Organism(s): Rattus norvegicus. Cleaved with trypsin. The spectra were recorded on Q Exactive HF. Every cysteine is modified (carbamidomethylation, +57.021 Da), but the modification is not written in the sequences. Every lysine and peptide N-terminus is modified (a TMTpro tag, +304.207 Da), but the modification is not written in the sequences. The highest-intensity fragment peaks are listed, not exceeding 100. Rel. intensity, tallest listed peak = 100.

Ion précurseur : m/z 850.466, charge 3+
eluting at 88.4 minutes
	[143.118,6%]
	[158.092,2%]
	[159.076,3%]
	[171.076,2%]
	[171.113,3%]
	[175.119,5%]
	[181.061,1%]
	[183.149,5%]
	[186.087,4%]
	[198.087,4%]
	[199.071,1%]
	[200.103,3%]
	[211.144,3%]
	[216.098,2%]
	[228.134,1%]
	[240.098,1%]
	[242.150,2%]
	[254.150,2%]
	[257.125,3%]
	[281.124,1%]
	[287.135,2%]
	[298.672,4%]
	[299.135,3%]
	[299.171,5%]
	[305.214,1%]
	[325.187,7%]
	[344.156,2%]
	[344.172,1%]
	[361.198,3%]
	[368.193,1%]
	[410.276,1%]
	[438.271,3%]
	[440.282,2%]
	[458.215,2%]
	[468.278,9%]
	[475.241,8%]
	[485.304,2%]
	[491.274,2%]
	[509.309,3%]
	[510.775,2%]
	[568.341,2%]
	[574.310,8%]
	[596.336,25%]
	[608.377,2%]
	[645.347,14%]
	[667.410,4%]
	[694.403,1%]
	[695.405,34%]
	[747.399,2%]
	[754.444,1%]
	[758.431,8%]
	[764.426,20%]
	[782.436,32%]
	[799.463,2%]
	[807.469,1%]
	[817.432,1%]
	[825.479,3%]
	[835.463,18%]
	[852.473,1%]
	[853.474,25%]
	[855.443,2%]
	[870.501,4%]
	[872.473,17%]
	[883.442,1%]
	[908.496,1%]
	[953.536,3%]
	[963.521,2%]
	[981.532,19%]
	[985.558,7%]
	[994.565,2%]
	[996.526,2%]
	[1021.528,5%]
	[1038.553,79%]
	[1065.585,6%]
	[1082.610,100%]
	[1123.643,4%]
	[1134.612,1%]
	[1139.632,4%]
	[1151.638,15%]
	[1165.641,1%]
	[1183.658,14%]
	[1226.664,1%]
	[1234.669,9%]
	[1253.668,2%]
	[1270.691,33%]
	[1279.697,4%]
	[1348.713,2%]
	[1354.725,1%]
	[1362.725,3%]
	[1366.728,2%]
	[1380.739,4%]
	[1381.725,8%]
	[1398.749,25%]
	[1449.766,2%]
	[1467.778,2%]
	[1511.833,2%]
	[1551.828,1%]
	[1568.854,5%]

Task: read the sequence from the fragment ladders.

The precursor has m/z 850.466 and charge 3+, which gives a neutral mass of 2548.376 Da.

y series, C-terminal residue first, counted from water plus a proton (19.018):
y1 175.119: +156.101 = R
y2 361.198: +186.079 = W
y3 475.241: +114.043 = N
y4 574.310: +99.069 = V
y5 645.347: +71.037 = A
y6 758.431: +113.084 = L/I
y7 872.473: +114.042 = N
y8 985.558: +113.085 = L/I
y9 1082.610: +97.052 = P
y10 1183.658: +101.048 = T
y11 1270.691: +87.033 = S
y12 1398.749: +128.058 = Q
y13 1511.833: +113.084 = L/I
y14 1568.854: +57.021 = G
Last y -> MH+ (whole peptide): 980.53 = residues left unassigned

The b series goes from the N-terminus, and its starting value is a proton (1.007):
b1 468.278: +467.271 = Y with the terminal +304.21
b2 596.336: +128.058 = Q
b3 695.405: +99.069 = V
b4 782.436: +87.031 = S
b5 853.474: +71.038 = A
b6 981.532: +128.058 = Q
b7 1038.553: +57.021 = G
b8 1151.638: +113.085 = L/I
b9 1279.697: +128.059 = Q
b10 1366.728: +87.031 = S
b11 1467.778: +101.050 = T

The sequence assigned to this spectrum is YQVSAQGIQSTPLNLAVNWR, and its computed mass is 2548.372 Da. The steps do not tell L from I, so the letters chosen there are not shown by the ladders.

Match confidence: high
Fragment ions: {"143.118": "int(GI-CO)", "158.092": "y1-NH3", "159.076": "int(SA)", "171.113": "int(GI)", "175.119": "y1", "183.149": "int(PL-CO)", "186.087": "int(QG)", "198.087": "int(QS-H2O)", "200.103": "int(AQ)", "211.144": "int(PL)", "216.098": "int(QS)", "228.134": "int(QV)", "242.150": "int(IQ)", "257.125": "int(AQG)", "287.135": "int(SAQ)", "299.171": "int(QGI)", "305.214": "tag ion", "325.187": "int(PLN)", "344.156": "int(SAQG)", "344.172": "y2-NH3", "361.198": "y2", "438.271": "int(PLNL)", "440.282": "a1", "458.215": "y3-NH3", "468.278": "b1", "475.241": "y3", "509.309": "int(PLNLA)", "568.341": "a2", "574.310": "y4", "596.336": "b2", "608.377": "int(PLNLAV)", "645.347": "y5", "667.410": "a3", "695.405": "b3", "754.444": "a4", "758.431": "y6", "764.426": "b4-H2O", "782.436": "b4", "825.479": "a5", "835.463": "b5-H2O", "853.474": "b5", "855.443": "y7-NH3", "872.473": "y7", "953.536": "a6", "963.521": "b6-H2O", "981.532": "b6", "985.558": "y8", "1021.528": "b7-NH3", "1038.553": "b7", "1065.585": "y9-NH3", "1082.610": "y9", "1123.643": "a8", "1134.612": "b8-NH3", "1151.638": "b8", "1165.641": "y10-H2O", "1183.658": "y10", "1253.668": "y11-NH3", "1270.691": "y11", "1279.697": "b9", "1348.713": "b10-H2O", "1366.728": "b10", "1380.739": "y12-H2O", "1381.725": "y12-NH3", "1398.749": "y12", "1449.766": "b11-H2O", "1467.778": "b11", "1511.833": "y13", "1551.828": "y14-NH3", "1568.854": "y14"}